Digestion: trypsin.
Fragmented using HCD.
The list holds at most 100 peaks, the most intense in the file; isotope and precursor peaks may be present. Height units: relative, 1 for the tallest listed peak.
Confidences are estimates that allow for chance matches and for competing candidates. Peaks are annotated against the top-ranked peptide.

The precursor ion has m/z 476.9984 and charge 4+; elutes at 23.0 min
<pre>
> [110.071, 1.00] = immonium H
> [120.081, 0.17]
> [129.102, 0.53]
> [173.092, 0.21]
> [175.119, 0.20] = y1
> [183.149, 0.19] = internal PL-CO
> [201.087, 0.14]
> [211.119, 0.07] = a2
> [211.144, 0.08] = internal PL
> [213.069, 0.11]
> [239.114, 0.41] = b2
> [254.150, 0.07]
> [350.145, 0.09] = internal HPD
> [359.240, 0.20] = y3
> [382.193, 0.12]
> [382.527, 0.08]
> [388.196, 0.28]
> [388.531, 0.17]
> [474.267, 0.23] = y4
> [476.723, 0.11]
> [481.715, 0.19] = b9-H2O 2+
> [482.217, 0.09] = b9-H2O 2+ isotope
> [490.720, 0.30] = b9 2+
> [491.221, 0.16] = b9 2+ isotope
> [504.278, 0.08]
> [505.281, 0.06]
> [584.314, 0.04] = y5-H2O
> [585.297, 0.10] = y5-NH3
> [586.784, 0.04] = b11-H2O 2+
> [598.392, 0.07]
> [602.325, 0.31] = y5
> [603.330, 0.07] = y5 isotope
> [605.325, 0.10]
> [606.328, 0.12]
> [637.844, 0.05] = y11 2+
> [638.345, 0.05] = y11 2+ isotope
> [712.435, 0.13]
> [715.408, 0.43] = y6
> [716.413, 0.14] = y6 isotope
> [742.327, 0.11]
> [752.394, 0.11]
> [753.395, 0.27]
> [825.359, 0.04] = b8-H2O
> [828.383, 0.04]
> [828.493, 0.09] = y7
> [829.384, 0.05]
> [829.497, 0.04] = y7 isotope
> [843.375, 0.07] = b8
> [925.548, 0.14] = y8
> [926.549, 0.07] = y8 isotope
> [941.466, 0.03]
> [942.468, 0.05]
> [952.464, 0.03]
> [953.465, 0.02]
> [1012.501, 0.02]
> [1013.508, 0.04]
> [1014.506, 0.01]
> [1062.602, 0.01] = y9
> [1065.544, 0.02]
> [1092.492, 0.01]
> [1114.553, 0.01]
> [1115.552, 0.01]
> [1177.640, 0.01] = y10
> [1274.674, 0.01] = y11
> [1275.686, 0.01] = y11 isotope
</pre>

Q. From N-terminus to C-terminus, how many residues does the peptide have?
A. Its length is 17 residues.

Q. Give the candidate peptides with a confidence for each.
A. HTPASHPDHPLLQDALR (0.99)

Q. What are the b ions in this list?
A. b2, b8 and b9.

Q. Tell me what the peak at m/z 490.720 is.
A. m/z 490.720 is due to b9 2+, that is, the first 9 residues (HTPASHPDH), charge 2+.